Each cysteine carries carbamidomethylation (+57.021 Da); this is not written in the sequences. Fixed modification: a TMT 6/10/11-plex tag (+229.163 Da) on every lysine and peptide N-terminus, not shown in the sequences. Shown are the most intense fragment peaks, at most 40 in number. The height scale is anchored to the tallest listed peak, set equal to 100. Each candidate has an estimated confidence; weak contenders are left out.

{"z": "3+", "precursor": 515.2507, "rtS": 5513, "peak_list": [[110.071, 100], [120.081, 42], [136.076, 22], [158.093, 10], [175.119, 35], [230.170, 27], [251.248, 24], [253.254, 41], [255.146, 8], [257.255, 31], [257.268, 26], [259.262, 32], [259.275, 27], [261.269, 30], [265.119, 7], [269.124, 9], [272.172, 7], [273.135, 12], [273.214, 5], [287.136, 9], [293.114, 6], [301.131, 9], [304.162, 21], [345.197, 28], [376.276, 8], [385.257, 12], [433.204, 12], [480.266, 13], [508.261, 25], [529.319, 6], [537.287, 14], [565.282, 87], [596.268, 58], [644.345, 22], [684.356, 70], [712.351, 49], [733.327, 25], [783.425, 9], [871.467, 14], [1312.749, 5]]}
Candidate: DYGFVHYEER - high, 99%
Formula: C68[13C]4H99N16[15N]O21
Theoretical neutral mass: 1542.7306 Da
Precursor error: -0.2 ppm
Bonds covered: 9 of 9
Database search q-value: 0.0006
Source protein: Heterogeneous nuclear ribonucleoprotein R (MGAL_10B033442, A0A8B6EPK5)
Protein's organism: Mytilus galloprovincialis
Order not shown by the fragments: none
Annotated peaks: 110.07 = imm(H) | 120.08 = imm(F) | 136.08 = imm(Y) | 158.09 = y1-NH3 | 175.12 = y1 | 230.17 = intact tag | 265.12 = internal YE-CO | 273.14 = internal HY-CO | 287.14 = y2-NH3 | 293.11 = internal YE | 301.13 = internal HY | 304.16 = y2 | 345.20 = b1 | 433.20 = y3 | 480.27 = a2 | 508.26 = b2 | 537.29 = a3 | 565.28 = b3 | 596.27 = y4 | 684.36 = a4 | 712.35 = b4 | 733.33 = y5

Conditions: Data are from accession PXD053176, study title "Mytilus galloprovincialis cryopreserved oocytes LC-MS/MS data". The sample originates from Mytilus galloprovincialis. Sample details: material: oocytes; multiplexed conditions: seawater control, DMSO 1.5 M, ethylene glycol 1.5 M, each cryoprotectant with flash freezing or monitored slow freezing; fraction: 2. Digestion protease: trypsin. Analysis was carried out on LTQ Orbitrap Elite.